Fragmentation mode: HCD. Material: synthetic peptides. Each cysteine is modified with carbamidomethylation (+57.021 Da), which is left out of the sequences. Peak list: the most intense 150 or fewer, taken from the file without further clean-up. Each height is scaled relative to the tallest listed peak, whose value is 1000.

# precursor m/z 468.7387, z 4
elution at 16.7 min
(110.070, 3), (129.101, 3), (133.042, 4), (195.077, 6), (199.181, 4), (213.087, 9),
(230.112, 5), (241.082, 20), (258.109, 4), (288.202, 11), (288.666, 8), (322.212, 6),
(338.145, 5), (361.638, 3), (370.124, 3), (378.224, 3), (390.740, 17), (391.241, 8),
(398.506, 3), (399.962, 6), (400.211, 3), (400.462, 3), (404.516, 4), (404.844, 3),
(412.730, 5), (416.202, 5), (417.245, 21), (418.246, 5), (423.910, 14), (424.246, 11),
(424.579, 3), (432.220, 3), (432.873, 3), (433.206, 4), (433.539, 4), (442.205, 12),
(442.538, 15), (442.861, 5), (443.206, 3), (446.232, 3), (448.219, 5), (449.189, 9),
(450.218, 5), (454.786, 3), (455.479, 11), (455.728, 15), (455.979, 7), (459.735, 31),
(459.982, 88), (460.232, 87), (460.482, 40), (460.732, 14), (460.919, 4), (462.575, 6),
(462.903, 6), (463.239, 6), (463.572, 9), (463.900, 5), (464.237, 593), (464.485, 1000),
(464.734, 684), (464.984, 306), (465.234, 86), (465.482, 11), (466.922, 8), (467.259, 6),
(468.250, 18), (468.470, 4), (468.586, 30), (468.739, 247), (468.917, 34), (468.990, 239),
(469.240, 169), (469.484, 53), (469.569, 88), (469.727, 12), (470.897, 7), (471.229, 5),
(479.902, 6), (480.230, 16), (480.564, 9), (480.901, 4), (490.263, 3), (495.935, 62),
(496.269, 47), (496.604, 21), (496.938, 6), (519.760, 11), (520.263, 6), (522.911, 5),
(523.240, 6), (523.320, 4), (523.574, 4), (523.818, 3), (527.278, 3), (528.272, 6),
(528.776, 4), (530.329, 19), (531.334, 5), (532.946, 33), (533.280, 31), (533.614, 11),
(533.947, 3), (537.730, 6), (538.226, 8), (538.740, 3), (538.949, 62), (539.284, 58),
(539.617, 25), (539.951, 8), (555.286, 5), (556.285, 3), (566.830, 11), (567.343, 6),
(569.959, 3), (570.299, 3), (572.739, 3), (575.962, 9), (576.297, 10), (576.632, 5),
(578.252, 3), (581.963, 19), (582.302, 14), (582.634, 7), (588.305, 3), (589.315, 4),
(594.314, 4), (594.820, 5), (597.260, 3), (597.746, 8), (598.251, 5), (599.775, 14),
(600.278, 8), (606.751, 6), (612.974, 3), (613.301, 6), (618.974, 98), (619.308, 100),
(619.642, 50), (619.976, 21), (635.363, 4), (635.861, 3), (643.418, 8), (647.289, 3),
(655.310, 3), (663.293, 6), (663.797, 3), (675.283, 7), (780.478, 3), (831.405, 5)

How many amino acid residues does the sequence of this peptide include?
The peptide is 15 residues long.

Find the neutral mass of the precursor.
Take the m/z, subtract 1.00728, multiply what remains by 4, and you get 1870.926 Da.

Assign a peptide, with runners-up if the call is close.
QEESEHSHKHLIELR
Probability: 99%

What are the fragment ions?
Imm-H = 110.070; a2 = 230.112; b2-NH3 = 241.082; b2 = 258.109; y2 = 288.202; y5 2+ = 322.212; b6-H2O 2+ = 361.638; b3-NH3 = 370.124; y9 3+ = 378.224; y6 2+ = 390.740; y6 2+ M+1 = 391.241; y3 = 417.245; y3 M+1 = 418.246; y10 3+ = 423.910; y10 3+ M+1 = 424.246; y10 3+ M+2 = 424.579; y7 2+ = 454.786; precursor-H2O 4+ = 464.237; precursor-NH3 4+ = 464.485; precursor-NH3 4+ M+1 = 464.734; precursor-NH3 4+ M+2 = 464.984; precursor-NH3 4+ M+3 = 465.234; y11 3+ = 466.922; y11 3+ M+1 = 467.259; precursor 4+ = 468.739; precursor 4+ M+1 = 468.990; precursor 4+ M+2 = 469.240; y12 3+ = 495.935; y12 3+ M+1 = 496.269; y12 3+ M+2 = 496.604; y12 3+ M+3 = 496.938; y8 2+ = 523.320; y8 2+ M+1 = 523.818; y4 = 530.329; y4 M+1 = 531.334; b9-H2O 2+ = 537.730; b9-NH3 2+ = 538.226; y13 3+ = 538.949; y13 3+ M+1 = 539.284; y13 3+ M+2 = 539.617; y13 3+ M+3 = 539.951; y9 2+ = 566.830; y14 3+ = 581.963; y14 3+ M+1 = 582.302; y14 3+ M+2 = 582.634; b10-NH3 2+ = 606.751; y10 2+ = 635.363; y10 2+ M+1 = 635.861; y5 = 643.418; b11-NH3 2+ = 663.293; b11-NH3 2+ M+1 = 663.797; y6 = 780.478